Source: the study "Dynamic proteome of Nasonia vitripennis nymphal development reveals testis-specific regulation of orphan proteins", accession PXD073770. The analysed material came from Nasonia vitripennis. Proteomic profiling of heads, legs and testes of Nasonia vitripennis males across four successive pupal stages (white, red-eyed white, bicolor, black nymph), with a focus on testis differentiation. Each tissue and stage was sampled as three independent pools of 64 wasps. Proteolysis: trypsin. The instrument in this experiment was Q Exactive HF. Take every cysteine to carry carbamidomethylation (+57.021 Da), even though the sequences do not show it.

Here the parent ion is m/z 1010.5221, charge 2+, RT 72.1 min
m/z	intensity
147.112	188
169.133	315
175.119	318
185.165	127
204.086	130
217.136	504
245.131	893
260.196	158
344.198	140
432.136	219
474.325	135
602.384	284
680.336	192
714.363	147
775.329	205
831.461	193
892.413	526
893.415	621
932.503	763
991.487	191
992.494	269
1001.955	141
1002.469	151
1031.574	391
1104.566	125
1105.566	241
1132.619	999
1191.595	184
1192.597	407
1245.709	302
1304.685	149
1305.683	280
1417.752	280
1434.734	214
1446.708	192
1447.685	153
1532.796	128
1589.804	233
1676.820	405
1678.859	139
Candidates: {"LMVSGDGDITVTNDGATILK": "99%"}
Modifications: none | Elemental formula: C85H146N22O32S | Theoretical neutral mass: 2019.0194 Da | Precursor error: +5.1 ppm | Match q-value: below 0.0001 | Taxon: Nasonia vitripennis | Precursor neutral mass: 2019.030 Da
Explained peaks: y11 = 1132.62; b2 = 245.13; y9 = 932.50; a2 = 217.14; y17 = 1676.82; y10 = 1031.57; y12 = 1245.71; y6 = 602.38; y14 = 1417.75; y16 = 1589.80; b8 = 775.33; y8 = 831.46; y1 = 147.11; y2 = 260.20; b3 = 344.20; y4 = 474.33; y15 = 1532.80